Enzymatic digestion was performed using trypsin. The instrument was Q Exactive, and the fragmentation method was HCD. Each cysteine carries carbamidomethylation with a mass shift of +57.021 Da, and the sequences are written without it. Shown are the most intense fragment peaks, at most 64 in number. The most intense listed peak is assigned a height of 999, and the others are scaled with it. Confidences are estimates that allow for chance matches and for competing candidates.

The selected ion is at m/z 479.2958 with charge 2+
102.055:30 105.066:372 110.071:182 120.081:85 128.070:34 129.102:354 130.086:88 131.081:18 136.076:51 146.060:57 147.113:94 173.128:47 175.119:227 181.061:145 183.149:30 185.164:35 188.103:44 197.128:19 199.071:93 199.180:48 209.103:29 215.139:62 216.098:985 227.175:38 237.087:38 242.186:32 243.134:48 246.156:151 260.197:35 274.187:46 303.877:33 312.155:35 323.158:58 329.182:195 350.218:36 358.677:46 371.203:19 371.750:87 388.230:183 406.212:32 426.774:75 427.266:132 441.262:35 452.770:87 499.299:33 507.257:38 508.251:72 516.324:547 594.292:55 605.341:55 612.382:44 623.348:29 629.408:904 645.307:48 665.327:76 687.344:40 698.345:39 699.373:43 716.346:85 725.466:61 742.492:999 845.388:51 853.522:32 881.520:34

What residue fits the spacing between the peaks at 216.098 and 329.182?
gap=113.084; residue=leucine or isoleucine (L/I); residue mass=113.084

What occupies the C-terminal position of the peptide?
Arginine, symbol R.

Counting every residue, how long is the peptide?
8 residues long.

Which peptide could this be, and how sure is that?
SQILKNVR
Confidence: 99%

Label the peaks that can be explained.
175.119 (y1) | 188.103 (a2) | 199.071 (b2-NH3) | 199.180 (int(IL-CO)) | 216.098 (b2) | 227.175 (int(IL)) | 242.186 (int(LK)) | 274.187 (y2) | 312.155 (b3-NH3) | 329.182 (b3) | 371.203 (y3-NH3) | 371.750 (y6 2+) | 388.230 (y3) | 427.266 (y7-NH3 2+) | 499.299 (y4-NH3) | 516.324 (y4) | 612.382 (y5-NH3) | 629.408 (y5) | 725.466 (y6-NH3) | 742.492 (y6) | 853.522 (y7-NH3)